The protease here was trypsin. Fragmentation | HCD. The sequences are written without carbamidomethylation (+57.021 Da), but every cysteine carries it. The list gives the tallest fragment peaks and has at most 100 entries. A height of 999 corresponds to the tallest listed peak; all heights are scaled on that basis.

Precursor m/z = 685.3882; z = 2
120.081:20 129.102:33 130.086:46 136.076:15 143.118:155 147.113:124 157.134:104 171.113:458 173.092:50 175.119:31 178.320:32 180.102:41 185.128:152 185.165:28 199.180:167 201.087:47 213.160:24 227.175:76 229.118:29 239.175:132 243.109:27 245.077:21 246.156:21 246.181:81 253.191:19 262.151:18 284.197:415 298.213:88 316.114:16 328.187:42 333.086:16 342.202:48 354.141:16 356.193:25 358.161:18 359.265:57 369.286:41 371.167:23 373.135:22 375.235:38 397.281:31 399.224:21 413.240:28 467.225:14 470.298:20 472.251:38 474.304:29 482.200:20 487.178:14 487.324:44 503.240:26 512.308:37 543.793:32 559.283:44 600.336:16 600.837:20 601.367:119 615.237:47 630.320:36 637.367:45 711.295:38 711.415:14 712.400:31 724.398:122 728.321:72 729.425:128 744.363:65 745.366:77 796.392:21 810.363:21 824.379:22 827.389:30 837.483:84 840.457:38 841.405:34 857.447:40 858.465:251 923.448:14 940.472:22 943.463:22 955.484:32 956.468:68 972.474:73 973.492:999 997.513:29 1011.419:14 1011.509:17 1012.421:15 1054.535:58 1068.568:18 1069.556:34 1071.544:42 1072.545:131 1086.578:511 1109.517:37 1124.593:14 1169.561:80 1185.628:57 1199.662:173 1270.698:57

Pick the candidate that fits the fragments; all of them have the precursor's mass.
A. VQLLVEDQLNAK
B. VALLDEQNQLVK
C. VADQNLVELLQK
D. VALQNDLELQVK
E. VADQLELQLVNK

Final answer: B, VALLDEQNQLVK.

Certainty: near certain, 99%
Ions assigned: 973.492 is y(8)+ | 1086.578 is y(9)+ | 171.113 is b(2)+ | 284.197 is b(3)+ | 858.465 is y(7)+ | 1199.662 is y(10)+ | 199.180 is int. LL-CO | 143.118 is a(2)+ | 185.128 is int. AL | 729.425 is y(6)+ | 147.113 is y(1)+ | 601.367 is y(5)+ | 157.134 is int. AL-CO | 298.213 is int. ALL | 246.181 is y(2)+ | 227.175 is int. LL | 956.468 is y(8)-NH3+ | 359.265 is y(3)+ | 1270.698 is y(11)+ | 342.202 is int. LLD | 130.086 is y(1)-NH3+ | 487.324 is y(4)+ | 369.286 is a(4)+ | 840.457 is y(7)-H2O+ | 512.308 is b(5)+ | 1069.556 is y(9)-NH3+ | 129.102 is y(1)-H2O+ | 955.484 is y(8)-H2O+ | 543.793 is y(9)++ | 397.281 is b(4)+ | 712.400 is y(6)-NH3+ | 229.118 is int. LD | 185.165 is int. LV-CO | 413.240 is int. ALLD | 243.109 is int. QN | 356.193 is int. NQL | 213.160 is int. LV | 371.167 is int. QNQ | 373.135 is int. DEQ | 245.077 is int. DE | 470.298 is y(4)-NH3+ | 600.837 is y(10)++ isotope | 1068.568 is y(9)-H2O+ | 358.161 is int. LDE | 1011.509 is b(9)+ | 600.336 is y(10)++ | 487.178 is int. DEQN | 1124.593 is b(10)+